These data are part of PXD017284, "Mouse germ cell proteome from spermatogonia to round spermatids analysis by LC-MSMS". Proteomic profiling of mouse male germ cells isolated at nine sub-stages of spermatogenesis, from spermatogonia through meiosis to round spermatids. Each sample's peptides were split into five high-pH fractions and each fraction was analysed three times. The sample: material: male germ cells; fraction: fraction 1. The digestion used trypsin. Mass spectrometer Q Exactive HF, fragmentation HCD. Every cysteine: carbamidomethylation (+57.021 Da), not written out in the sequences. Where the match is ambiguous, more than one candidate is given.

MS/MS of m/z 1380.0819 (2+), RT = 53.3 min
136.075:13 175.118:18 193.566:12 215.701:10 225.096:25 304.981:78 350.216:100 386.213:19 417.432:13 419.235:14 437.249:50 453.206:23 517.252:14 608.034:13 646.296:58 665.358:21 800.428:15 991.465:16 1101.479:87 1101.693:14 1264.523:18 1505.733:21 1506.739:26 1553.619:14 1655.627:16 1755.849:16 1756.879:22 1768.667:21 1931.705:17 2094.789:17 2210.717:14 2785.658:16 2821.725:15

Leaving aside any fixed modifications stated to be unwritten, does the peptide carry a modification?
No.

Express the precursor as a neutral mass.
Using (m/z − 1.00728) × 2, the mass is 2758.149 Da.

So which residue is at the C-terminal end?
R = arginine.

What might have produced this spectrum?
{"IVHSLDYYNTCEYPNEDEMPNR": 0.99}

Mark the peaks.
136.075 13 immonium Y
175.118 18 y1
193.566 12 ?
215.701 10 ?
225.096 25 internal-HS
304.981 78 ?
350.216 100 b3
386.213 19 y3
417.432 13 ?
419.235 14 b4-18
437.249 50 b4
453.206 23 internal-HSLD
517.252 14 y4
608.034 13 ?
646.296 58 y5
665.358 21 b6
800.428 15 ?
991.465 16 ?
1101.479 87 ?
1101.693 14 ?
1264.523 18 y10
1505.733 21 ?
1506.739 26 ?
1553.619 14 ?
1655.627 16 ?
1755.849 16 ?
1756.879 22 ?
1768.667 21 y14
1931.705 17 ?
2094.789 17 y16
2210.717 14 ?
2785.658 16 ?
2821.725 15 ?

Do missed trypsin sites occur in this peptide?
None.

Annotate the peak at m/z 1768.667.
m/z 1768.667 is labelled y14, which refers to the last 14 residues (NTCEYPNEDEMPNR), charge 1+.